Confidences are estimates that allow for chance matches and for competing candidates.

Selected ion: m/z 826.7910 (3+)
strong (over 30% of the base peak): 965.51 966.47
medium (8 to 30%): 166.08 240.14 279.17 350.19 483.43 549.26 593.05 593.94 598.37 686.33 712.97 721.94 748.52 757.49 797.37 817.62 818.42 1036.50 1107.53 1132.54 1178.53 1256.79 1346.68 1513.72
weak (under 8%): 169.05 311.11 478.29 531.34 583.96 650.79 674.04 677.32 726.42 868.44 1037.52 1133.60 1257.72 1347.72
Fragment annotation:
y6 598.37
y7 +Q 726.42
y8 +A 797.37
y9 +A 868.44
y10 +P 965.51
y10^2+ 483.43
y11 +A 1036.50
y12 +A 1107.53
y13 +A 1178.53
y15 +PA 1346.68
y15^2+ 674.04
y18^2+ +ESA 817.62
b1 +[+27.9949]-H 166.08
b2 +L 279.17
b3 +A 350.19
b4 +K 478.29
b5 +A 549.26
b11 1132.54
b13^2+ +PA 650.79
b14^2+ +A 686.33
b15^2+ +A 721.94
b16 +A 1513.72
b16^2+ 757.49
b14-H2O^2+ 677.32
b15-H2O^2+ 712.97
b16-H2O^2+ 748.52
y10 M+1 966.47
y11 M+1 1037.52
b11 M+1 1133.60
y15 M+1 1347.72
Interpretation: [+27.9949]-HLAKAPAKESAPAAAAPAAQPALAAR (85%)
Modified residues: formylation on the N-terminus; Molecular formula: C109H180N34O32; Intensity explained: 82%; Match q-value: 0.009; Precursor neutral mass: 2477.351 Da

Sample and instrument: Digestion of the proteins employed trypsin. The mass spectrometer used was Orbitrap Fusion, with HCD as the fragmentation method. Expect fragment mass errors of up to 0.5 m/z.